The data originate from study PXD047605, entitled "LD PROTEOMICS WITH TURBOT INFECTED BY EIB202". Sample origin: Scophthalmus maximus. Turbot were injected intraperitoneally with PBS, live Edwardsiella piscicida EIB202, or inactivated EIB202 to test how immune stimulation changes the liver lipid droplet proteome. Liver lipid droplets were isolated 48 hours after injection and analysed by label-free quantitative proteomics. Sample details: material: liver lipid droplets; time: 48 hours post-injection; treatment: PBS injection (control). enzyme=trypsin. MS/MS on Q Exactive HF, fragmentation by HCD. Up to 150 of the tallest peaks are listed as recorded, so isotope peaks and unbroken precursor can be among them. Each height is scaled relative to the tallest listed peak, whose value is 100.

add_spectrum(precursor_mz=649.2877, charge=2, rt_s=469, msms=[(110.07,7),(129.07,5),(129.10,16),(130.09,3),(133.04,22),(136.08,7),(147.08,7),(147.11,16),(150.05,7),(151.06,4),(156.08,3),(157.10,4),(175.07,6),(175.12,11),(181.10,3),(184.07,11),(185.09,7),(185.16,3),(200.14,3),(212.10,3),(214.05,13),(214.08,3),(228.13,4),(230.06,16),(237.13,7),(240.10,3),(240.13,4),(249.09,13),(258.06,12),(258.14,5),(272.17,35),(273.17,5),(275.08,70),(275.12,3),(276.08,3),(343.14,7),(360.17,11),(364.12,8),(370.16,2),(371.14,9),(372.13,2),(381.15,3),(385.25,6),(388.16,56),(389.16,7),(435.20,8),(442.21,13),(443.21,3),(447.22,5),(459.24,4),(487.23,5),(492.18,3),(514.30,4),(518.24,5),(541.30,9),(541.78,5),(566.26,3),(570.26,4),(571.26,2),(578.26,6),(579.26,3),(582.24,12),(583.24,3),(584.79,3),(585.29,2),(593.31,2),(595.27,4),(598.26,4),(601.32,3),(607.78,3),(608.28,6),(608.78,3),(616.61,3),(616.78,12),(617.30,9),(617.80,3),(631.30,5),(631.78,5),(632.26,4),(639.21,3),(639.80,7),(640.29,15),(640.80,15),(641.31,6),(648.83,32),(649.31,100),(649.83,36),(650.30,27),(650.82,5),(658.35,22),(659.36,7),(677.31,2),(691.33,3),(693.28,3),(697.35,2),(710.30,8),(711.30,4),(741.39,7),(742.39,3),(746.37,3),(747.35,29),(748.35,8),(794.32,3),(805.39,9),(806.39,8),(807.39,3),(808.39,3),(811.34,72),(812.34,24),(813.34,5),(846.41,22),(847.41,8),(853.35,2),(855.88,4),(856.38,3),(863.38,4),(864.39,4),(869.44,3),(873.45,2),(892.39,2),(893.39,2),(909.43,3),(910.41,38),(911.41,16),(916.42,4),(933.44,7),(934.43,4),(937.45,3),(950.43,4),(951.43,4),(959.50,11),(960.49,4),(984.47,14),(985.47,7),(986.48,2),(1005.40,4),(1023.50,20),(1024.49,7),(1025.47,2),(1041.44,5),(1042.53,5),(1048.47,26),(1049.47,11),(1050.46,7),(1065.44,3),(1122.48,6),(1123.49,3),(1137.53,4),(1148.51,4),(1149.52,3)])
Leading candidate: C(+57.02)NLVTQM(+15.99)C(+57.02)QK
Confidence: confident
PTMs: carbamidomethylation on C1, oxidation on M7 and carbamidomethylation on C8
Intensity explained: 40%
Bonds covered: 8 of 9
Measured neutral mass: 1296.561 Da
Order not fixed by the main ion series: C8-Q9
Labelled peaks:
m/z 129.10: y1-H2O
m/z 130.09: y1-NH3
m/z 133.04: a1
m/z 147.11: y1
m/z 200.14: internal-NL-CO
m/z 228.13: internal-NL
m/z 258.06: b2-NH3
m/z 258.14: y2-NH3
m/z 275.08: b2
m/z 276.08: b2 M+1
m/z 360.17: a3
m/z 370.16: b3-H2O
m/z 371.14: b3-NH3
m/z 388.16: b3
m/z 435.20: y3
m/z 459.24: a4
m/z 487.23: b4
m/z 518.24: y4-CH4SO
m/z 582.24: y4
m/z 583.24: y4 M+1
m/z 710.30: y5
m/z 747.35: y6-CH4SO
m/z 748.35: y6-CH4SO M+1
m/z 794.32: y6-NH3
m/z 811.34: y6
m/z 812.34: y6 M+1
m/z 846.41: y7-CH4SO
m/z 847.41: y7-CH4SO M+1
m/z 863.38: b7
m/z 864.39: b7 M+1
m/z 910.41: y7
m/z 911.41: y7 M+1
m/z 959.50: y8-CH4SO
m/z 1005.40: b8-H2O
m/z 1023.50: y8
m/z 1024.49: y8 M+1
m/z 1137.53: y9